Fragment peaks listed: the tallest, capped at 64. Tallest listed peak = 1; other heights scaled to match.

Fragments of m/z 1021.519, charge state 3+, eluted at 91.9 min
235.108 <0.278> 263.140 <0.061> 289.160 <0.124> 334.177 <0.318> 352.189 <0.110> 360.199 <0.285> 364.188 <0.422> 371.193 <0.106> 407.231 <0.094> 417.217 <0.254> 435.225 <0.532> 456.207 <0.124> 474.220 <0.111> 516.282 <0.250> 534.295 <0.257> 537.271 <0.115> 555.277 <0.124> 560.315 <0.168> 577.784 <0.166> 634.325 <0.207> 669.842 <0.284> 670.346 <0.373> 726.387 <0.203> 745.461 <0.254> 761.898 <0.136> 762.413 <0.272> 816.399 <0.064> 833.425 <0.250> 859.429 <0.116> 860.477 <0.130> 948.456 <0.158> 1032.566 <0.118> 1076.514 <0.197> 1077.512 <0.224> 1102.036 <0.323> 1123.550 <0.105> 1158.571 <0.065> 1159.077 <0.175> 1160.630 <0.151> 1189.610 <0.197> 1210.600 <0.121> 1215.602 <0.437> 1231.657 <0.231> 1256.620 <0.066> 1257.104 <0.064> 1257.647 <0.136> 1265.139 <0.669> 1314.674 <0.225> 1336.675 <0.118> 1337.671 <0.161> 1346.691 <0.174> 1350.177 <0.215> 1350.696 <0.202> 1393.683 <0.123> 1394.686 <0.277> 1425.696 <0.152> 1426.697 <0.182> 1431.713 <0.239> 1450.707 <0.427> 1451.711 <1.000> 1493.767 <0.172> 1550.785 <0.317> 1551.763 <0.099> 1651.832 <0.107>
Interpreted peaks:
334.177,internal VYA
364.188,b3
371.193,internal LEQ
407.231,a4
417.217,b4-H2O
435.225,b4
516.282,b5-H2O
534.295,b5
745.461,y6
860.477,b8
1032.566,y9
1102.036,b21^2
1158.571,y21^2
1159.077,y21^2 13C
1160.630,y11
1215.602,y22^2
1231.657,y12
1256.620,y23-NH3^2
1265.139,y23^2
1314.674,y24^2
1346.691,y13
1350.177,y25^2
1431.713,y26^2
1493.767,y14
1551.763,b14-H2O
Plausible peptides:
#1 TVYAVVNLSDLEQHFDAGATADVETLRK [99%]
Modified residues: none
Backbone bonds with an ion: 14 of 27
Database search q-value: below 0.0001
Protein match: Large ribosomal subunit protein uL15 (rplO, Q1D756)
Location: 73-100
Observed mass: 3061.535 Da
Order not fixed by the main ion series: T1-V2, S9-H14, G18-A19, T20-A21, V23-K28
Probably co-isolated: TTSTTVGGFLQDSWSIANR (2+), giving y3 360.199, y5 560.315, y7 833.425, y8 948.456, y9 1076.514, y11 1336.675, y12 1393.683, y13 1450.707

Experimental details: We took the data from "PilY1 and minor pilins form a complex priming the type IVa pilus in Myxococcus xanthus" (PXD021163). The material is from Myxococcus xanthus DK 1622. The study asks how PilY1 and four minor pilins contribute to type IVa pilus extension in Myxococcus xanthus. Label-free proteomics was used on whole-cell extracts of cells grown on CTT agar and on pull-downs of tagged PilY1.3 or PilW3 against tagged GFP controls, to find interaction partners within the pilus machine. Recorded for this sample: strain: DK1622 derivative. The enzyme used for digestion was trypsin. The instrument was Q Exactive.